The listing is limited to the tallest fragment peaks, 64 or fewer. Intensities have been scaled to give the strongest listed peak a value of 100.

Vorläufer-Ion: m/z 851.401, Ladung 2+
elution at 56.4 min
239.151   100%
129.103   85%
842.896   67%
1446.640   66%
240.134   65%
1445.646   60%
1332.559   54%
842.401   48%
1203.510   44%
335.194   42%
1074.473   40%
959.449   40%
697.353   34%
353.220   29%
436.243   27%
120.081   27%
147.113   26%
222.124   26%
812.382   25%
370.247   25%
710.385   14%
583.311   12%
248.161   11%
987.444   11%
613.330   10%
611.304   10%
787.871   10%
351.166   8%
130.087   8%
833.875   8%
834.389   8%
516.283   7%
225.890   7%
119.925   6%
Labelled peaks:
147.113 → y1
248.161 → y2
335.194 → y3
436.243 → y4
583.311 → y5
697.353 → y6
812.382 → y7
959.449 → y8
1074.473 → y9
1203.510 → y10
1332.559 → y11
1445.646 → y12
370.247 → b3
129.103 → y1-H2O
130.087 → y1-NH3
239.151 → b2-H2O
240.134 → b2-NH3
353.220 → b3-NH3
611.304 → b5-NH3
987.444 → b8-H2O
842.401 → precursor-H2O^2+
842.896 → precursor-NH3^2+
120.081 → imm(F)
1446.640 → y12 13C
Proposed peptide: QKLEEDFDNFTSTK
Posterior probability: 0.99
Modified residues: none | Explained intensity: 90% | Cleavages seen: 12 of 13 | Measured neutral mass: 1700.787 Da

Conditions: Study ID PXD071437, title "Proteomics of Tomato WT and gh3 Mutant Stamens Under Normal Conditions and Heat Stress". This sample is of Solanum lycopersicum origin. Recorded for this sample: strain: Micro-Tom; material: stamens from 10 mm floral buds. The peptides result from digestion with trypsin. Analysis was carried out on Q Exactive.